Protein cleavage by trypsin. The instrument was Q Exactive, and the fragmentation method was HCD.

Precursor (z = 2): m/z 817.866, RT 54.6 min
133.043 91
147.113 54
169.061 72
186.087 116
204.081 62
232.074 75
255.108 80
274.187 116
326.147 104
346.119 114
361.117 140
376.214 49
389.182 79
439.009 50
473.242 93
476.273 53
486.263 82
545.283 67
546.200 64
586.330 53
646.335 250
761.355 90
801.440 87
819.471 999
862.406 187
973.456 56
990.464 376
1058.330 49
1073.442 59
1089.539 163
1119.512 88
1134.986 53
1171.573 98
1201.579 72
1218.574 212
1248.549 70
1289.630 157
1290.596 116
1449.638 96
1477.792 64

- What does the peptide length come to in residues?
  Number of residues: 14.

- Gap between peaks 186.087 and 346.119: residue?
  The separation is 160.032, consistent with cysteine (C) with carbamidomethylation at residue mass 160.031.

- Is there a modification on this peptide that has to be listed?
  Yes, carbamidomethylation on C3.

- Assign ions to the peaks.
  389.182	y3+
545.283	y4+
646.335	y5+
761.355	y6+
862.406	y7+
990.464	y8+
1089.539	y9+
1218.574	y10+
1449.638	y12+
186.087	b2+
346.119	b3+
546.200	b5+
169.061	b2-NH3+
204.081	int C[Carbamidomethyl]A-CO
232.074	int C[Carbamidomethyl]A
361.117	int C[Carbamidomethyl]AE
133.043	imm(C(cam))

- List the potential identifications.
    GQC[Carbamidomethyl]AEVQTDTRPWS (near certain, 99%)

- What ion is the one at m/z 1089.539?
  The peak at m/z 1089.539 is assigned to y9+, which represents the last 9 residues (VQTDTRPWS), charge 1+.